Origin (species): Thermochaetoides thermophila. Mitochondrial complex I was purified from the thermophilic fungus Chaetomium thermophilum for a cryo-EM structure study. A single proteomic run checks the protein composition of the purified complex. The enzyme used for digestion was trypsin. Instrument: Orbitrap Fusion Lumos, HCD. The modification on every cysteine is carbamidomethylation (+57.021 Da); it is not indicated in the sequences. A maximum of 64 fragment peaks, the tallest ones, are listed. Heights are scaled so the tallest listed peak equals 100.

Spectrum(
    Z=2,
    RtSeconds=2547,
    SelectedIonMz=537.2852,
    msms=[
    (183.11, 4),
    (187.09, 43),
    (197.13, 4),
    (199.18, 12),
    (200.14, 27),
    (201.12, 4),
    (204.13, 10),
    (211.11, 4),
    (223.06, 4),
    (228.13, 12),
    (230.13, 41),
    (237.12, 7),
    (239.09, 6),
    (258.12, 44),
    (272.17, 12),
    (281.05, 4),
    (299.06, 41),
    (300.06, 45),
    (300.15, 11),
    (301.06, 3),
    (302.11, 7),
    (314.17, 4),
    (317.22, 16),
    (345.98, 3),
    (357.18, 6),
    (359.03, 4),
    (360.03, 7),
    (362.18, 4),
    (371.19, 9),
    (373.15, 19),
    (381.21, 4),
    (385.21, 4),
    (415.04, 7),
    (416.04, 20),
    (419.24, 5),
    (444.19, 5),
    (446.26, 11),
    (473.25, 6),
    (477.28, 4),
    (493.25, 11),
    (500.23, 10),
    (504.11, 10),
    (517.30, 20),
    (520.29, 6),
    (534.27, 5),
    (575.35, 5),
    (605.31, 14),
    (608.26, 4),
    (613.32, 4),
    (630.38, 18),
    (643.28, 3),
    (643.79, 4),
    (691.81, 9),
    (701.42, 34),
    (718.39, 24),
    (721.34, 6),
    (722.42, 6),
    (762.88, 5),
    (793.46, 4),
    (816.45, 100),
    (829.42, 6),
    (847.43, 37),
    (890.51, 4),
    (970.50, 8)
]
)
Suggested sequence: AWDALAELGK
Confidence: almost certain
Modifications: none
Chemical formula: C49H76N12O15
Theoretical neutral mass: 1072.5553 Da
Precursor mass error: +0.5 ppm
Intensity explained: 42%
Bonds covered: 7 of 9
Source protein: Uncharacterized protein (CTHT_0040010, G0S8Q9)
Observed mass: 1072.556 Da
Stretches of unproven order: A1-W2, G9-K10
Assignments: 204.13 = y2; 317.22 = y3; 446.26 = y4; 517.30 = y5; 630.38 = y6; 701.42 = y7; 816.45 = y8; 258.12 = b2; 373.15 = b3; 444.19 = b4; 493.25 = y9-NH3^2; 230.13 = a2; 300.15 = internal-DAL; 314.17 = internal-LAE; 371.19 = internal-DALA; 385.21 = internal-ALAE
Apparently also in the isolation window: NLELADMIR/2 at m/z 537.78, with 228.13 = b2; 357.18 = b3; 419.24 = y3; 534.27 = y4; 605.31 = y5; 718.39 = y6; 847.43 = y7